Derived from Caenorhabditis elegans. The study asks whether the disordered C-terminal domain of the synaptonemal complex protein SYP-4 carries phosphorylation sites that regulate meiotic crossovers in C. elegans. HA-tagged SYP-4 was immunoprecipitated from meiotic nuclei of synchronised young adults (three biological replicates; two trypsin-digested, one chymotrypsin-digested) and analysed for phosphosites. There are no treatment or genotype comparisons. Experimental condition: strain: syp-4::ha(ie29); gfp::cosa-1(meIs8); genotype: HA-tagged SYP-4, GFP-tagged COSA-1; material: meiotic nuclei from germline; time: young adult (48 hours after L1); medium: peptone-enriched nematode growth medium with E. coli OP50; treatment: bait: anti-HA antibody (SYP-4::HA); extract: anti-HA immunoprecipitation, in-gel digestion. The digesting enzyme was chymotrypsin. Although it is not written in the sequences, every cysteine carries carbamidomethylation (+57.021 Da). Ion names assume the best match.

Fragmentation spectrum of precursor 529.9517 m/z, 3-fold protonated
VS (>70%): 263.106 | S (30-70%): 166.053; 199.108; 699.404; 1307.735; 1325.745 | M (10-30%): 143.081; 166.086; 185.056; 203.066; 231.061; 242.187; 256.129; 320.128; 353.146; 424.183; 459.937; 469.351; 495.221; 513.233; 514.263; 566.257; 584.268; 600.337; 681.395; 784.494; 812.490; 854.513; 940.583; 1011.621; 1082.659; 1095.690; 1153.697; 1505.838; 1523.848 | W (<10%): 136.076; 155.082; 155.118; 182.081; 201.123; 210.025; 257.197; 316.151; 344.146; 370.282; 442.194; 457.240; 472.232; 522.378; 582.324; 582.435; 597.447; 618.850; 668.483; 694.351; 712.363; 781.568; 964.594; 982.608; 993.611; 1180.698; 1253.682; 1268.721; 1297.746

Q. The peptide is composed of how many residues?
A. The peptide has 15 residues.

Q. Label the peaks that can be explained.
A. 143.08 is int(AA), 155.08 is int(GP), 166.05 is y1, 199.11 is y2-CH4SO, 203.07 is a2, 231.06 is b2, 242.19 is int(IK), 256.13 is y3-CH4SO, 257.20 is int(KK), 263.11 is y2, 316.15 is a3, 320.13 is y3, 344.15 is b3, 370.28 is int(IKK), 442.19 is y5-CH4SO, 469.35 is int(IKKV), 513.23 is y6-CH4SO, 582.32 is b5-H2O, 584.27 is y7-CH4SO, 600.34 is b5, 681.40 is b6-H2O, 699.40 is b6, 712.36 is y8-CH4SO, 784.49 is a7, 812.49 is b7, 940.58 is b8, 993.61 is b9-H2O, 1011.62 is b9, 1082.66 is b10, 1153.70 is b11, 1180.70 is y12-CH4SO, 1268.72 is b12, 1297.75 is a13, 1307.74 is b13-H2O, 1325.75 is b13

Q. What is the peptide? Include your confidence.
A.
* DDIKKVIKAAADGPM[Oxidation] | secure, 99%

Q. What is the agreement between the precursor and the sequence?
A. The m/z calculates to 529.9519, so the error is -0.3 ppm.

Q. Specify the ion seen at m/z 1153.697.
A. It is b11 at m/z 1153.697: the first 11 residues (DDIKKVIKAAA), charge 1+.

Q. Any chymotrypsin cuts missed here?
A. Missed sites: 0.

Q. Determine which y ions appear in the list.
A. y1, y2 and y3.